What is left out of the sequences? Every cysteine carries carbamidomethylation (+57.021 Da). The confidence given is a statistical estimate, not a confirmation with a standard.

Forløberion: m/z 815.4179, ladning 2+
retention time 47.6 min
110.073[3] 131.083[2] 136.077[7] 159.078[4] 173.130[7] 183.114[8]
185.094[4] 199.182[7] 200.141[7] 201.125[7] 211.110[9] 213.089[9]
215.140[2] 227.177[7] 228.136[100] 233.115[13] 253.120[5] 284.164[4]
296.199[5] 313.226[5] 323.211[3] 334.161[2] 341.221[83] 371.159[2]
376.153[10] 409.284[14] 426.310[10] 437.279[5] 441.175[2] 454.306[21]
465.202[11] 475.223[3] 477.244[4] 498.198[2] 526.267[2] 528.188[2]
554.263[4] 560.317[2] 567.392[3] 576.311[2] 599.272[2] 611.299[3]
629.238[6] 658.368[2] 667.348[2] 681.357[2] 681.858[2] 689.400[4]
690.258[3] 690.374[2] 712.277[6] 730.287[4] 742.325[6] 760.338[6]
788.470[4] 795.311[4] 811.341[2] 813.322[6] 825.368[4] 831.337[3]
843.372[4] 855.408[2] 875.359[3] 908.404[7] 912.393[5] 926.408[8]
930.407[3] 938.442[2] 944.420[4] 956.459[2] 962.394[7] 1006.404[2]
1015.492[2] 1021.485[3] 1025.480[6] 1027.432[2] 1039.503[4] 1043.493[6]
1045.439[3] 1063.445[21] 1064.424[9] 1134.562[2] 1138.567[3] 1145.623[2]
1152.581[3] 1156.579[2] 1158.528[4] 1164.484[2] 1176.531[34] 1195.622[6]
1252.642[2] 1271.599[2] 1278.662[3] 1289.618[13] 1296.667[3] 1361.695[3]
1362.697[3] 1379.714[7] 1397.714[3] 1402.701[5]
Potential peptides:
* LNLIITSDHGMTTVD (99%)
Mods: none
Formula: C69H116N18O25S
Calculated monoisotopic mass: 1628.8080 Da
Bond coverage: 10 of 14
Protein match: Ectonucleotide pyrophosphatase/phosphodiesterase family member 7 (ENPP7, Q6UWV6)
Measured neutral mass: 1628.821 Da
Order not shown by the fragments: L1-N2, H9-M11, V14-D15
Fragment assignments: 233.115 is y2 +VD; 334.161 is y3 +T; 760.338 is y7; 875.359 is y8 +D; 962.394 is y9 +S; 1063.445 is y10 +T; 1176.531 is y11 +I; 1289.618 is y12 +I; 1402.701 is y13 +L; 228.136 is b2 +LN; 341.221 is b3 +L; 454.306 is b4 +I; 567.392 is b5 +I; 1195.622 is b11; 1296.667 is b12 +T; 1397.714 is b13 +T; 742.325 is y7-H2O; 1045.439 is y10-H2O; 1158.528 is y11-H2O; 1271.599 is y12-H2O; 211.110 is b2-NH3; 323.211 is b3-H2O; 437.279 is b4-NH3; 1278.662 is b12-H2O; 1379.714 is b13-H2O; 200.141 is a2; 313.226 is a3; 426.310 is a4; 173.130 is internal TV-CO; 183.114 is internal TV-H2O; 199.182 is internal LI-CO; 201.125 is internal TV; 215.140 is internal IT; 227.177 is internal LI; 441.175 is internal TSDH; 110.073 is H immonium

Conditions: The sample originates from Homo sapiens. Fragmentation by HCD.